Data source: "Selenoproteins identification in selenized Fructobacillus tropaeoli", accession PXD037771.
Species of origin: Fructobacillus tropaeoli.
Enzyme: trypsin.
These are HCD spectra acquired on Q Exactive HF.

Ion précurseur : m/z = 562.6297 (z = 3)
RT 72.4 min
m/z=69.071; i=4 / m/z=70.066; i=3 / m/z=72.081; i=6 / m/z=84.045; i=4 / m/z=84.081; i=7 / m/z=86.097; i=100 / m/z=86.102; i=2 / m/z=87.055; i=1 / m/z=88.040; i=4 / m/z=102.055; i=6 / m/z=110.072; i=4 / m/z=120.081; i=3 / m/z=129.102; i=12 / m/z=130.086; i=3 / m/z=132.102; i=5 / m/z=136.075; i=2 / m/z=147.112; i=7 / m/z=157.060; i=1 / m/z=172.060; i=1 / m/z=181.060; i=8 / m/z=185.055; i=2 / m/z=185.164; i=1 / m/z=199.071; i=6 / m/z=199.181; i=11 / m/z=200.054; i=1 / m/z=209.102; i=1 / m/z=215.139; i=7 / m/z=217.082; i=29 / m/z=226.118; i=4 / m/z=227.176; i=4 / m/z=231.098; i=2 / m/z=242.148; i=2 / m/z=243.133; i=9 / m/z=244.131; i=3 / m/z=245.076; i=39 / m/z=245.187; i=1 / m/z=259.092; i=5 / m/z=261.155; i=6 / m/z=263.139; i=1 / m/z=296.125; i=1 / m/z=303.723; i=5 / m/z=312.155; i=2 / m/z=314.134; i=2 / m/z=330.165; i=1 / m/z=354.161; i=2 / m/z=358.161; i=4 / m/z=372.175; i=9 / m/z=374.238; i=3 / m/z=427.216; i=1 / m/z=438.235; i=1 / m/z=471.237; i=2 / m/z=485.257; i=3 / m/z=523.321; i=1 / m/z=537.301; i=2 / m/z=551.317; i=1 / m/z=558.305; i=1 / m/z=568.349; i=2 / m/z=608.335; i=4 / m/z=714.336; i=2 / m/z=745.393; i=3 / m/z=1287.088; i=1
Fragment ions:
147.11: y1+
261.16: y2+
374.24: y3+
537.30: y4+
608.34: y5+
745.39: y6+
245.08: b2+
358.16: b3+
471.24: b4+
129.10: y1-H2O+
130.09: y1-NH3+
244.13: y2-NH3+
88.04: a1+
217.08: a2+
330.17: a3+
199.18: internal II-CO
209.10: internal HA
215.14: internal EI-CO
227.18: internal II
231.10: internal EE-CO
243.13: internal EI
259.09: internal EE
372.18: internal IEE
485.26: internal EIIE
72.08: imm. V
84.05: imm. E-H2O
84.08: imm. K-NH3
86.10: imm. L/I
87.06: imm. N
102.06: imm. E
110.07: imm. H
136.08: imm. Y
Peptide call: DEIIEELVHAYLNK (confidence 0.99)
PTMs: none
Elemental formula: C76H120N18O25
Calculated monoisotopic mass: 1684.8672 Da
Intensity explained: 82%
Protein match: UPF0297 protein FTRO_0030850 (FTRO_0030850, A0A3F3GYR4)
Protein positions: 70-83
Species: Fructobacillus tropaeoli
Precursor neutral mass: 1684.867 Da
Stretches of unproven order: D1-E2, E5-V8